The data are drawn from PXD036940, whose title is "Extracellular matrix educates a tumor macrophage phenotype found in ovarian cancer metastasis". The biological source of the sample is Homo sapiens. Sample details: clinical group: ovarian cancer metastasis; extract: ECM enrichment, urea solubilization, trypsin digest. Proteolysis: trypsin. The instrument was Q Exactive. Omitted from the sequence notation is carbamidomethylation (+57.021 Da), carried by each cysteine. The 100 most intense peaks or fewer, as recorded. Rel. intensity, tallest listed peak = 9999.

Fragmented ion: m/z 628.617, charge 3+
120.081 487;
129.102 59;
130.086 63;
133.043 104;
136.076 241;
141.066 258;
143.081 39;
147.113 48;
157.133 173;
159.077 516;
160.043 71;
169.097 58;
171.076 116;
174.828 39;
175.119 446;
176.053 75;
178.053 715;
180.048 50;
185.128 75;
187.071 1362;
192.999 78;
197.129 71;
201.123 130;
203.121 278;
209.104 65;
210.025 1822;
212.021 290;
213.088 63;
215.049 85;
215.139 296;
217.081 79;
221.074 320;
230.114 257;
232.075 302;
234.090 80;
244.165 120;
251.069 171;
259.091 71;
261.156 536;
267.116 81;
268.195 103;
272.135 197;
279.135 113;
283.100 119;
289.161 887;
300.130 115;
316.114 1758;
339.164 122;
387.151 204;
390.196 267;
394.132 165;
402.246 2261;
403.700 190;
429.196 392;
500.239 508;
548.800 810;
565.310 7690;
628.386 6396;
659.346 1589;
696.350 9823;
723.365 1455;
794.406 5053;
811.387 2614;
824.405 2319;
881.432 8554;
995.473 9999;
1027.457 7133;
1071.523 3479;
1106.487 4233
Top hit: GEEIACTQNGQMYLNR
ID confidence: almost certain, 99%
Close rivals: none
Modifications: only the fixed ones
Molecular formula: C76H122N24O28S2
Theoretical neutral mass: 1882.8302 Da
Share of listed intensity explained: 54%
Bonds covered: 12 of 15
Observed mass: 1882.829 Da
Cleavage: one end was not made by the enzyme
Residues whose order the peaks leave open: G1-E2, C6-Q8
Fragment assignments: y1 175.119 | y2 289.161 | y3 402.246 | y4 565.310 | y5 696.350 | y6 824.405 | y7 881.432 | y8 995.473 | b2 187.071 | b3 316.114 | b4 429.196 | b5 500.239 | y2-NH3 272.135 | a2 159.077 | int. IA-CO 157.133 | int. IA 185.128 | int. TQ 230.114 | int. AC 232.075 | int. EE 259.091 | int. QNG 300.130 | immonium C(cam) 133.043 | immonium Y 136.076